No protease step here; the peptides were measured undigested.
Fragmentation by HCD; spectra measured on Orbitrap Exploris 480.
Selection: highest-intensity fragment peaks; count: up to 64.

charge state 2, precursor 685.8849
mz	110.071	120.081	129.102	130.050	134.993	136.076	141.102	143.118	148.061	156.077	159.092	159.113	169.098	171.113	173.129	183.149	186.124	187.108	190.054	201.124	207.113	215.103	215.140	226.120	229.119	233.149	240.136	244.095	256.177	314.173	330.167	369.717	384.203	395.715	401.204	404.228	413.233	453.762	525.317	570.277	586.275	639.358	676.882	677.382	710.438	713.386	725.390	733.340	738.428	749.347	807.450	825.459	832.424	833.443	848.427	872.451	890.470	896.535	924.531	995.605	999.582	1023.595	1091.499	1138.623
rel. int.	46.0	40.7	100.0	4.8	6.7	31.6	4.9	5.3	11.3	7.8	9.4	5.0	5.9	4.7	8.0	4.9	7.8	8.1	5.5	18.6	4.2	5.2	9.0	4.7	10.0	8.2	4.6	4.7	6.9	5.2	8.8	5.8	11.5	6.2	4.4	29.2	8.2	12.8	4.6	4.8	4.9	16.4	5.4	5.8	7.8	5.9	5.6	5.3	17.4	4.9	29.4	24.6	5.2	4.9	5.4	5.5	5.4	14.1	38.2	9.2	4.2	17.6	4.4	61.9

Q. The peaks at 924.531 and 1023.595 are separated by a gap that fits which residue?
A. The distance between the peaks is 99.064, which fits the residue mass of valine (V), 99.068.

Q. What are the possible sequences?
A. RVPTANVSVVDLT
Match confidence: confident

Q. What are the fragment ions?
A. 215.140 = y2-H2O; 233.149 = y2; 256.177 = b2; 314.173 = internal-VVD; 330.167 = y3-H2O; 369.717 = b7^2; 401.204 = internal-SVVD; 404.228 = b8-H2O^2; 413.233 = b8^2; 453.762 = b9-H2O^2; 525.317 = b5; 639.358 = b6; 676.882 = p-H2O^2; 677.382 = p-H2O^2+i; 738.428 = b7; 807.450 = b8-H2O; 825.459 = b8; 896.535 = a9; 924.531 = b9; 995.605 = a10; 1023.595 = b10; 1138.623 = b11

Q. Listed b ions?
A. b2, b5, b6, b7, b8, b9, b10 and b11.